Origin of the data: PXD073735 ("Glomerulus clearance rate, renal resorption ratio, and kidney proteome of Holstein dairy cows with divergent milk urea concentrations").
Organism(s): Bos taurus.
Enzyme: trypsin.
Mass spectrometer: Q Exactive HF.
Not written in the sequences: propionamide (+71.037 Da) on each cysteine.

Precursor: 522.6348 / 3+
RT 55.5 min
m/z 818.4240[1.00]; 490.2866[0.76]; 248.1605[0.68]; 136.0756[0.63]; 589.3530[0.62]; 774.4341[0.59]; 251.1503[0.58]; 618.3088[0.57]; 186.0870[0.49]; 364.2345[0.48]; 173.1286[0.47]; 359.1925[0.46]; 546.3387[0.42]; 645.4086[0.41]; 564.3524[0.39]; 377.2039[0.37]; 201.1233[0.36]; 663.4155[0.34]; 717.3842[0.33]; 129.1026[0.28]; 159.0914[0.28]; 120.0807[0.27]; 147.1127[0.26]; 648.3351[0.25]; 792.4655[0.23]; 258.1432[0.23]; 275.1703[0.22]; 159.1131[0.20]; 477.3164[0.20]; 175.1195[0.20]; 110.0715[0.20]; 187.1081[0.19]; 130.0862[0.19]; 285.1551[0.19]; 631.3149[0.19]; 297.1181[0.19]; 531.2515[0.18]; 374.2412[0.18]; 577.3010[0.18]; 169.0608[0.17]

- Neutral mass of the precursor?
  From (m/z − 1.00728) × 3 we get 1564.883 Da.

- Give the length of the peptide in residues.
  It contains 14 residues.

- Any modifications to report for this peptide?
  None.

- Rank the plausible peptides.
  LHLLSVEGQVIETK
Certainty: 99%

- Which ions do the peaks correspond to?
  110.0715 [Imm-H]; 129.1026 [y1-H2O]; 130.0862 [y1-NH3]; 147.1127 [y1]; 173.1286 [internal LS-CO]; 186.0870 [internal GQ]; 201.1233 [internal LS]; 248.1605 [y2]; 251.1503 [b2]; 285.1551 [internal GQV]; 359.1925 [y3-H2O]; 364.2345 [b3]; 377.2039 [y3]; 477.3164 [b4]; 490.2866 [y4]; 546.3387 [b5-H2O]; 564.3524 [b5]; 589.3530 [y5]; 645.4086 [b6-H2O]; 663.4155 [b6]; 774.4341 [y7]; 792.4655 [b7]
Probably mixed in: VSLYNAVTVEDVQK [z=3] - 187.1081 [b2]; 275.1703 [y2]; 374.2412 [y3]; 577.3010 [b5]; 618.3088 [y5]; 648.3351 [b6]; 818.4240 [y7]